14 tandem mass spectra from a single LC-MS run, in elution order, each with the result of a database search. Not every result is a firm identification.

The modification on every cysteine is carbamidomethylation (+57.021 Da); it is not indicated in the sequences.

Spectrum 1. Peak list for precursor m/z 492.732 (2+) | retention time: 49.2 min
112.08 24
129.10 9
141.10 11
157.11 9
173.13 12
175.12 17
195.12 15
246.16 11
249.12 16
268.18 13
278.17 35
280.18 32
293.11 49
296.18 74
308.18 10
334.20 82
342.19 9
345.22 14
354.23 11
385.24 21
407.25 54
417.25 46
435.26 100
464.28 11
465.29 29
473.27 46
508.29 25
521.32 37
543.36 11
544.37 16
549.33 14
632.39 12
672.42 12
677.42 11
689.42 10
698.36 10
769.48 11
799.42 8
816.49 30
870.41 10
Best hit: NGDW[+3.9949]YVAR
Certainty: 40%
Close rivals: none
Explained peaks: 157.11 y1-H2O | 175.12 y1 | 246.16 y2 | 345.22 y3 | 508.29 y4 | 698.36 y5 | 870.41 y7

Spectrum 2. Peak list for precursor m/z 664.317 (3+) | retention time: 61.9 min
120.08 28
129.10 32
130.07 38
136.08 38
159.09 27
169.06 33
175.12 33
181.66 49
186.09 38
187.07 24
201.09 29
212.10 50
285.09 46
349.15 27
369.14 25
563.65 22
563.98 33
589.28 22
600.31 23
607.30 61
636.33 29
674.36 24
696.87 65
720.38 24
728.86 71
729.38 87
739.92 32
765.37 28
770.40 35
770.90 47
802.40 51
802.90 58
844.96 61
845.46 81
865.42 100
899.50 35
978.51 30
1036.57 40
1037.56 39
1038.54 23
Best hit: EGAEFGAGPHGM[+15.9949]LIGTTGSGK selected as M+1
Certainty: 90%
Close rivals: none
Modifications: oxidation on M12
Calculated monoisotopic mass: 1988.9262 Da
Protein's organism: Mycobacterium tuberculosis
Explained peaks: 120.08 imm F | 129.10 y1-H2O | 169.06 b2-H2O | 186.09 int(GAG) | 187.07 b2 | 369.14 b4-H2O | 607.30 y7 | 636.33 y13^2+ | 696.87 y16-CH4SO^2+ | 720.38 y8 | 728.86 y16^2+ | 770.40 y17-CH4SO^2+ | 770.90 y17-CH4SO^2+ isotope | 802.40 y17^2+ | 802.90 y17^2+ isotope

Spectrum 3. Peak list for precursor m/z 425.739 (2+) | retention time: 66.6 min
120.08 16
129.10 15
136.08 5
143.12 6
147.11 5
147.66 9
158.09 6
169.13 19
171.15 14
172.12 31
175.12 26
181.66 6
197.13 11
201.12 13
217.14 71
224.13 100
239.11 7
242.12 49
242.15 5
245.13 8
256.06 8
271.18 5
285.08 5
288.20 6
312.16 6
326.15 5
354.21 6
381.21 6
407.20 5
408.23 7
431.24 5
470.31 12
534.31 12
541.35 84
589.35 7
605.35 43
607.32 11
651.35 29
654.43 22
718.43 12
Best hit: MLAVM[+15.9949]LR selected as M+1
Certainty: 99%
Close rivals: none
Modifications: oxidation on M5
Calculated monoisotopic mass: 848.4612 Da
Protein's organism: Mycobacterium tuberculosis
Explained peaks: 158.09 y1-NH3 | 175.12 y1 | 217.14 a2 | 245.13 b2 | 271.18 y2-NH3 | 288.20 y2 | 431.24 int(LAVM[+15.9949]) | 470.31 y4-CH4SO | 534.31 y4 | 541.35 y5-CH4SO | 605.35 y5 | 654.43 y6-CH4SO | 718.43 y6

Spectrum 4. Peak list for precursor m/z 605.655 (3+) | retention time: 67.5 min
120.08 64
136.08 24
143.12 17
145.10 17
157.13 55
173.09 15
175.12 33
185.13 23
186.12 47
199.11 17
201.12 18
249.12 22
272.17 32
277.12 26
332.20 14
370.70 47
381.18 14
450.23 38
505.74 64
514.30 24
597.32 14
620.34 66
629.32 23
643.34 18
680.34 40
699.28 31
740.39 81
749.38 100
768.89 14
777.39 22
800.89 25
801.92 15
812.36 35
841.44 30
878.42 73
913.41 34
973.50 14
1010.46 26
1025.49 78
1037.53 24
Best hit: ISLHNDPPVTPEEPLR selected as M+1
Certainty: 98%
Close rivals: none
Modifications: none
Calculated monoisotopic mass: 1812.9370 Da
Protein's organism: Mycobacterium tuberculosis
Explained peaks: 175.12 y1 | 201.12 b2 | 370.70 y6^2+ | 514.30 y4 | 643.34 y5 | 680.34 b6 | 740.39 y6 | 777.39 b7 | 841.44 y7 | 973.50 b9

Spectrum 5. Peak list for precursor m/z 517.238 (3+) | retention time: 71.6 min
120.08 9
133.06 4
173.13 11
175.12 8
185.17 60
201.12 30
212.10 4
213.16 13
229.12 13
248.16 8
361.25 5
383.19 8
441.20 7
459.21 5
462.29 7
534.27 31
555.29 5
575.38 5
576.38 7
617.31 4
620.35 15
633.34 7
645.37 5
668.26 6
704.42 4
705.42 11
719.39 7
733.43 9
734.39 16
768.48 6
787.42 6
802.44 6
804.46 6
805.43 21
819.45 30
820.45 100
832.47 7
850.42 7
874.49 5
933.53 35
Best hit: HADPLTFVDAM[+15.9949]CR selected as M+1
Certainty: 45%
Close rivals: none
Explained peaks: 120.08 imm F | 175.12 y1 | 534.27 b5 | 617.31 b6-H2O | 668.26 y5

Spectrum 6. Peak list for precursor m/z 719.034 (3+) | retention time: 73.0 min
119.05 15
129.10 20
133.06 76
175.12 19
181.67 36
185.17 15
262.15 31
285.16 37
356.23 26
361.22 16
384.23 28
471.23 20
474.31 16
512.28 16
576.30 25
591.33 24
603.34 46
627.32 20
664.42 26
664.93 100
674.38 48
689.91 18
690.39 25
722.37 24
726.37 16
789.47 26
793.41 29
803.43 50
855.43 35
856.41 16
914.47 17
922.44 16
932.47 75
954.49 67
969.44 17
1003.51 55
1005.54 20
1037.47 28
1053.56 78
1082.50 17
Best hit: LPHTAAVVTNM[+15.9949]AEEAELVSR selected as M+1
Certainty: 99%
Close rivals: none
Modifications: oxidation on M11
Calculated monoisotopic mass: 2153.0787 Da
Protein's organism: Mycobacterium tuberculosis
Explained peaks: 175.12 y1 | 262.15 y2 | 361.22 y3 | 474.31 y4 | 576.30 b11^2+ | 591.33 b6 | 603.34 y5 | 674.38 y6 | 690.39 b7 | 789.47 b8 | 803.43 y7 | 914.47 y8-H2O | 932.47 y8 | 1003.51 y9

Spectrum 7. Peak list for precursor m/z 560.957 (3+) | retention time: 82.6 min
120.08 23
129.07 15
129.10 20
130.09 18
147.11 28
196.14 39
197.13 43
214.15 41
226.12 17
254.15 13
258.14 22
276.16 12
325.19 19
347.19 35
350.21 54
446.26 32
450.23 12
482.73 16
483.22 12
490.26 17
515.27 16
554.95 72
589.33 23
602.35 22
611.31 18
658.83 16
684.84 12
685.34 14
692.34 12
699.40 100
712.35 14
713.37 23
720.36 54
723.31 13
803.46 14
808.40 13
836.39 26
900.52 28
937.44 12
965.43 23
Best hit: QIAFNSGLEPGVVAEK and a sodium ion in place of a proton (+21.982 Da), position not fixed by the fragments
Certainty: 90%
Close rivals: none
Protein's organism: Mycobacterium tuberculosis
Explained peaks: 120.08 imm F | 129.10 y1-H2O | 130.09 y1-NH3 | 147.11 y1 | 214.15 a2 | 254.15 int(PGV) | 258.14 y2-H2O | 276.16 y2 | 347.19 y3 | 350.21 y7^2+ | 446.26 y4 | 554.95 precursor-H2O^3+ | 602.35 y6 | 611.31 y12^2+ | 684.84 y13^2+ | 685.34 y13^2+ isotope | 699.40 y7 | 720.36 y14^2+ | 965.43 b9-NH3

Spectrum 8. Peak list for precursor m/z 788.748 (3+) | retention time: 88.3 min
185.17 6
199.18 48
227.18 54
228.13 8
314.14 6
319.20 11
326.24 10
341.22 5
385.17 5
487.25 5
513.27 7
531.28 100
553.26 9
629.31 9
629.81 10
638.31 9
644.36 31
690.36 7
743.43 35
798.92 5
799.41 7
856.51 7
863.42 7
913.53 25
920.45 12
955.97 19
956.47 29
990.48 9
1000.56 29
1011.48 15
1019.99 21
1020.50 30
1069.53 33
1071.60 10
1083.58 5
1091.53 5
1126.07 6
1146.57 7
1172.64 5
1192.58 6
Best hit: ILVQANEAETTTASGLVIPDTAK and a sodium ion in place of a proton (+21.982 Da), position not fixed by the fragments
Certainty: 90%
Close rivals: none
Protein's organism: Mycobacterium tuberculosis
Explained peaks: 199.18 a2 | 227.18 b2 | 228.13 int(VQ) | 314.14 int(PDT) | 319.20 y3 | 326.24 b3 | 341.22 int(LVQ) | 385.17 int(PDTA) | 513.27 y5-H2O | 531.28 y5 | 644.36 y6 | 743.43 y7 | 798.92 y16^2+ | 799.41 y16^2+ isotope | 856.51 y8 | 863.42 y17^2+ | 913.53 y9 | 920.45 y18^2+ | 955.97 y19^2+ | 956.47 y19^2+ isotope | 990.48 b9 | 1000.56 y10 | 1011.48 y20-NH3^2+ | 1019.99 y20^2+ | 1020.50 y20^2+ isotope | 1069.53 y21^2+ | 1071.60 y11 | 1091.53 b10 | 1126.07 y22^2+ | 1172.64 y12 | 1192.58 b11

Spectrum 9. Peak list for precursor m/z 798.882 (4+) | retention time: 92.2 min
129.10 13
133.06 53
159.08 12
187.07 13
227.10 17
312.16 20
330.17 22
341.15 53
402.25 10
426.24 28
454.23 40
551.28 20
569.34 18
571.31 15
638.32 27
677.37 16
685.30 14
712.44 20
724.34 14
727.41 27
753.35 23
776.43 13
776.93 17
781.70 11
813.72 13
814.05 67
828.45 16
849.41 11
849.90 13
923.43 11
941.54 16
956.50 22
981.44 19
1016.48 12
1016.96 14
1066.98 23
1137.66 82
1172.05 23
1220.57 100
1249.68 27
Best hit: DAIPENLPPLTADFAEDKDVCKN[+0.9840]YQEAK
Certainty: 85%
Close rivals: none
Modifications: deamidation on N23
Calculated monoisotopic mass: 3191.4969 Da
Protein's organism: Bos taurus
Explained peaks: 129.10 y1-H2O | 159.08 a2 | 187.07 b2 | 330.17 y3-NH3 | 341.15 int(PEN) | 454.23 int(IPEN) | 551.28 int(PENLP) | 638.32 y5 | 753.35 y6 | 781.70 y20^3+ | 814.05 b22^3+ | 849.90 y14^2+ | 923.43 y15^2+ | 1066.98 y18^2+ | 1172.05 y20^2+ | 1220.57 b22^2+

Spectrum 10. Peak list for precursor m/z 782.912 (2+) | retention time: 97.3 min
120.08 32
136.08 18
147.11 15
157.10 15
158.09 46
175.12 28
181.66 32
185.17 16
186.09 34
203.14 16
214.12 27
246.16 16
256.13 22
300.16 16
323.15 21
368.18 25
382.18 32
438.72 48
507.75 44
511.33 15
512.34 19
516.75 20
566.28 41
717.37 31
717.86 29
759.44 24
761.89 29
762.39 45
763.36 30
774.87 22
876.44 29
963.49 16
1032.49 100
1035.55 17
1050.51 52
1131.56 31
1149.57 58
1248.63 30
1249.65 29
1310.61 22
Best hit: NAHPM[+15.9949]PVLSSVVNAL
Certainty: 99%
Close rivals: none
Modifications: oxidation on M5
Calculated monoisotopic mass: 1563.8079 Da
Protein's organism: Mycobacterium tuberculosis
Peptide ends: one end was not made by the enzyme
Explained peaks: 158.09 a2 | 186.09 b2 | 203.14 y2 | 214.12 int(VN) | 300.16 y3-NH3 | 323.15 b3 | 382.18 b7^2+ | 438.72 b8^2+ | 516.75 b10-H2O^2+ | 566.28 b11-H2O^2+ | 717.37 b14^2+ | 763.36 b7 | 876.44 b8 | 1032.49 b10-H2O | 1050.51 b10 | 1131.56 b11-H2O | 1149.57 b11 | 1248.63 b12

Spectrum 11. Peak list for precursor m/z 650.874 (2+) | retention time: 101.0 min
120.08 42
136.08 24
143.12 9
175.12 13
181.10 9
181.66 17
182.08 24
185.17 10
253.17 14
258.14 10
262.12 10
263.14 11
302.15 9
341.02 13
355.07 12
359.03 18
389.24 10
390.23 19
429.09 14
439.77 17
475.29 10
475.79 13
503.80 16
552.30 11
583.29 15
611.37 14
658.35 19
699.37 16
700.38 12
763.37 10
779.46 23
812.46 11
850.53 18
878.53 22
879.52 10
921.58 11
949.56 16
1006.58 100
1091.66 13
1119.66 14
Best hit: LRPPFPAVAGLY
Certainty: 99%
Close rivals: none
Modifications: none
Calculated monoisotopic mass: 1299.7339 Da
Protein's organism: Mycobacterium tuberculosis
Peptide ends: one end was not made by the enzyme
Explained peaks: 120.08 imm F | 136.08 imm Y | 182.08 y1 | 253.17 b2-NH3 | 390.23 b7^2+ | 439.77 b8^2+ | 475.29 b9^2+ | 503.80 b10^2+ | 611.37 b5 | 779.46 b7 | 850.53 a8 | 878.53 b8 | 949.56 b9 | 1006.58 b10 | 1119.66 b11

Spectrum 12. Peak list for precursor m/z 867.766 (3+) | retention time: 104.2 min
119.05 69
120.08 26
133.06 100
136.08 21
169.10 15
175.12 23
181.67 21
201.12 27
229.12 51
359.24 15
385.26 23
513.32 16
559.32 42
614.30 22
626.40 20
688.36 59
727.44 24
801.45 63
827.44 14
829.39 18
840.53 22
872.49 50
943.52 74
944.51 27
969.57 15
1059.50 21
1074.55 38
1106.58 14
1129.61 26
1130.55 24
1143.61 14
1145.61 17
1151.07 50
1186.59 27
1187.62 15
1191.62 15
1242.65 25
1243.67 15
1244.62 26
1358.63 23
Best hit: IDAPYMRPGLDEPAMAALEAEALR selected as M+1
Certainty: 99%
Close rivals: none
Modifications: none
Calculated monoisotopic mass: 2599.2774 Da
Protein's organism: Mycobacterium tuberculosis
Explained peaks: 136.08 imm Y | 169.10 int(AP) | 175.12 y1 | 201.12 a2 | 229.12 b2 | 359.24 y3 | 559.32 y5 | 688.36 y6 | 801.45 y7 | 829.39 b15^2+ | 872.49 y8 | 943.52 y9 | 1074.55 y10 | 1145.61 y11 | 1151.07 y21^2+ | 1186.59 y22^2+ | 1242.65 y12 | 1358.63 b12

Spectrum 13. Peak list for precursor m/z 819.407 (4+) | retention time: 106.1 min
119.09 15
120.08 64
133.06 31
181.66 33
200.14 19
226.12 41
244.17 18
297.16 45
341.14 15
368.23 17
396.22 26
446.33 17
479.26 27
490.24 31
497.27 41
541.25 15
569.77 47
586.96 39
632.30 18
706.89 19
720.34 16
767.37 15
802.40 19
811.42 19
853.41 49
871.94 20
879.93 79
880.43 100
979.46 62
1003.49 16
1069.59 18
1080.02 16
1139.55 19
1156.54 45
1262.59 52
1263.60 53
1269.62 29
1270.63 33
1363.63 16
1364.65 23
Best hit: LPDELSDVETGLFVPQAVTPWPNGNDHTPK selected as M+1
Certainty: 90%
Close rivals: none
Modifications: none
Calculated monoisotopic mass: 3272.5990 Da
Protein's organism: Mycobacterium tuberculosis
Explained peaks: 120.08 imm F | 244.17 y2 | 297.16 int(PQA) | 396.22 int(VPQA) | 490.24 y9^2+ | 497.27 int(PQAVT) | 586.96 y16^3+ | 767.37 y14^2+ | 802.40 y22^3+ | 879.93 y16^2+ | 880.43 y16^2+ isotope | 979.46 y9 | 1156.54 b11 | 1262.59 y11 | 1263.60 y11 isotope | 1269.62 b12 | 1270.63 b12 isotope

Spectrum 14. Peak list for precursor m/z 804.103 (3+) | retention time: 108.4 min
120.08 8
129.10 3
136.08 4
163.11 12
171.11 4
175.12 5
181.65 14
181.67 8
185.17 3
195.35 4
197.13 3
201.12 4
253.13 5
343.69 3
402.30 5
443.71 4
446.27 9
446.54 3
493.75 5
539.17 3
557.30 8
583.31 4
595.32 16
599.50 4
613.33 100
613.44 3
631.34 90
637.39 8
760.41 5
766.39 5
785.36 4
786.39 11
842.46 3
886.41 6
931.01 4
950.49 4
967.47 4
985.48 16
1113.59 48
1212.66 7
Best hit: ISSDDSPIAVLVVPTNEELAIAR selected as M+1
Certainty: 90%
Close rivals: none
Modifications: none
Calculated monoisotopic mass: 2408.2799 Da
Protein's organism: Mycobacterium tuberculosis
Explained peaks: 175.12 y1 | 201.12 b2 | 557.30 y10^2+ | 886.41 b9 | 967.47 b10-H2O | 985.48 b10 | 1113.59 y10 | 1212.66 y11

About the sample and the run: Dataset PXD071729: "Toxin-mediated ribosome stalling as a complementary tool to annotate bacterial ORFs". In terms of species, the sample is from Mycobacterium tuberculosis H37Rv. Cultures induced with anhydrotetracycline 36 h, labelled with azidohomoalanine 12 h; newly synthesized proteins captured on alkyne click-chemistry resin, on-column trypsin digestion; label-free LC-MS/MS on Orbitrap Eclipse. Protease used: trypsin. Data were collected on Orbitrap Eclipse.